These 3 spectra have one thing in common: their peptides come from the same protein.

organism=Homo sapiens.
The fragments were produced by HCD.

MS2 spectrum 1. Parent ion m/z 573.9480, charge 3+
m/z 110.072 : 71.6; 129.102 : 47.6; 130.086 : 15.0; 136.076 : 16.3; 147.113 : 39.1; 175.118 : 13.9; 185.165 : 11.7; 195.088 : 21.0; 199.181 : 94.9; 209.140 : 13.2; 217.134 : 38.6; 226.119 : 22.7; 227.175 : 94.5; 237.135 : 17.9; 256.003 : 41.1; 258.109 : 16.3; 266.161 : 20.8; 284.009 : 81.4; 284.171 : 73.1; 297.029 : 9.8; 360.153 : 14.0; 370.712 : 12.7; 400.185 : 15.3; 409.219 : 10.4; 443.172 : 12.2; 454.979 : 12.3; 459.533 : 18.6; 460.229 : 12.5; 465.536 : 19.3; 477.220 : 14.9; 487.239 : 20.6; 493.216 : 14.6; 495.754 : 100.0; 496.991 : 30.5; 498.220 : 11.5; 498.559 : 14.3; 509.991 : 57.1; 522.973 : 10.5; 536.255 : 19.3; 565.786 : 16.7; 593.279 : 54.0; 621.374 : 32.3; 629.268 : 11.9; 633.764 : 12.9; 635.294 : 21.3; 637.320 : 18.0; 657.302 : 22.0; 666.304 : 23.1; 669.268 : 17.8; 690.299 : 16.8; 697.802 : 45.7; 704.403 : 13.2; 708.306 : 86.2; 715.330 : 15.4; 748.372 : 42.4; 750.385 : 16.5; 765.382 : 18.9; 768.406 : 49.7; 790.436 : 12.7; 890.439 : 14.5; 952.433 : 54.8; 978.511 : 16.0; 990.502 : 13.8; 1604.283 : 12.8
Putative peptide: ILVHGTM[+15.9949]PFDGHDHK (99%)
Peak annotations:
ion	m/z
a2+	199.18
b2+	227.18
y6+	708.31
y2+	284.17
immonium H	110.07
y8+	952.43
y5+	593.28
b7+	768.41
y1-H2O+	129.10
y12++	697.80
y1+	147.11
b6+	621.37
internal HG	195.09
y2-H2O+	266.16
y12+++	465.54
y4+	536.26
internal VH	237.14
y6-H2O+	690.30
y1-NH3+	130.09
y13+++	498.56
internal PFD	360.15
internal VH-CO	209.14
internal HGTM[+15.9949]	443.17
y11++	629.27

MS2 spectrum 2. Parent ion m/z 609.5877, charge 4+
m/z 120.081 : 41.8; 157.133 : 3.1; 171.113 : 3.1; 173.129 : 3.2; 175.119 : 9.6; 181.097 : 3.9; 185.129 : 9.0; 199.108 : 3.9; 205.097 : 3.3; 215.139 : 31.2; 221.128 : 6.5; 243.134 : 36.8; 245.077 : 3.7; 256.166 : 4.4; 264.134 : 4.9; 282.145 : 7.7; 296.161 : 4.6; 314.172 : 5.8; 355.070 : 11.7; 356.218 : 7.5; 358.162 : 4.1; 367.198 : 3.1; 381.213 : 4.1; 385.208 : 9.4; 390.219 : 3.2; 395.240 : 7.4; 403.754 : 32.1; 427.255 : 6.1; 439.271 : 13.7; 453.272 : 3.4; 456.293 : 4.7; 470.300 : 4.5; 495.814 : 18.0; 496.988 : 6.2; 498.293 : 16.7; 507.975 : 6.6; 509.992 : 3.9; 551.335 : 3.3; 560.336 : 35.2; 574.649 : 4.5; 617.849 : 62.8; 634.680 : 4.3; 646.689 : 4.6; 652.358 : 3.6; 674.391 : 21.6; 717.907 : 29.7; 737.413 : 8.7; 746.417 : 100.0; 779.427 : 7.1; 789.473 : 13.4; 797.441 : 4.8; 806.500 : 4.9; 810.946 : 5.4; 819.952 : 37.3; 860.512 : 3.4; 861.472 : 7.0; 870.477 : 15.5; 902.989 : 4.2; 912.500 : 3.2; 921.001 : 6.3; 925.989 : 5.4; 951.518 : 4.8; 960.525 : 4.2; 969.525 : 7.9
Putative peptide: LELAAPTTFGSLDELAPPRPLAR (99%)
Peak annotations:
ion	m/z
y14++	746.42
y11++	617.85
immonium F	120.08
y15++	819.95
b2+	243.13
y10++	560.34
y7++	403.75
a2+	215.14
y13++	717.91
y12++	674.39
y9++	495.81
b5+	498.29
y16++	870.48
y8++	439.27
y7-NH3+	789.47
y1+	175.12
internal ELAA	385.21
internal LA	185.13
y14-H2O++	737.41
y18++	969.53
b3+	356.22
y7-NH3++	395.24
b8-H2O+	779.43
y16-H2O++	861.47
y17++	921.00
b4+	427.26
internal ELA	314.17
y15-H2O++	810.95
y7+	806.50
b8+	797.44
y4+	456.29
y18+++	646.69
internal ELA-H2O	296.16
a5+	470.30
internal LAA	256.17
y18-H2O++	960.53
internal LDE	358.16
internal PT-H2O	181.10
internal PT	199.11
internal DE	245.08
y8-NH3+	860.51
internal FG	205.10
y10-H2O++	551.34
internal PT-CO	171.11
internal LA-CO	157.13

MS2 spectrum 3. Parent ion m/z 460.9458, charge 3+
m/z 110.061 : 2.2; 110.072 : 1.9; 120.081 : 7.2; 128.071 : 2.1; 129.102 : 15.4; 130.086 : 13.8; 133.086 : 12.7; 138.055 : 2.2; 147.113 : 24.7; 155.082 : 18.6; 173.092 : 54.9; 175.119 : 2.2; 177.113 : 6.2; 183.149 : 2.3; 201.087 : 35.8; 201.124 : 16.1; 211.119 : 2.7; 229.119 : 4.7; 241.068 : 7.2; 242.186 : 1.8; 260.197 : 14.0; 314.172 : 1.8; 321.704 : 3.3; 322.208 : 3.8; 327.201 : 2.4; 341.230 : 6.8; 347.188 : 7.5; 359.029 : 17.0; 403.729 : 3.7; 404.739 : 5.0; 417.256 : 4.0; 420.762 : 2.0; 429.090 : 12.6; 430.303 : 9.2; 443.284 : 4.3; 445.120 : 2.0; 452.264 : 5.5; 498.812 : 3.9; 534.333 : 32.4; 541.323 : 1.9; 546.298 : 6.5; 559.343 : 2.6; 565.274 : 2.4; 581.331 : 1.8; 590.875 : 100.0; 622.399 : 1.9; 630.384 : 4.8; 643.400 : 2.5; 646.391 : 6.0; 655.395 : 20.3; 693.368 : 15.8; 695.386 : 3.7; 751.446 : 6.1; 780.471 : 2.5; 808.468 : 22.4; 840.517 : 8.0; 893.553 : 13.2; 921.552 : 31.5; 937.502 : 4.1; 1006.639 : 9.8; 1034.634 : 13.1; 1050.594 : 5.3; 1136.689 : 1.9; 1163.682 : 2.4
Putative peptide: AELARPLAEGLIK (99%)
Peak annotations:
ion	m/z
y11++	590.88
a2+	173.09
b2+	201.09
y10++	534.33
y1+	147.11
y12++	655.40
y1-H2O+	129.10
y2+	260.20
y1-NH3+	130.09
y4+	430.30
y8+	840.52
internal LAR	341.23
b7+	751.45
y12-H2O++	646.39
y6+	630.38
y9++	498.81
y5+	559.34
y8++	420.76
b3+	314.17
internal PLAEGL	581.33
y2-H2O+	242.19

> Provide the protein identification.
NUAK family SNF1-like kinase 2 (NUAK2, Q9H093).

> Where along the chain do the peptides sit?
AELARPLAEGLIK (17-29), ILVHGTMPFDGHDHK (242-256), LELAAPTTFGSLDELAPPRPLAR (513-535).

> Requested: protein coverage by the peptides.
That is 51 of 628 residues, so 8%.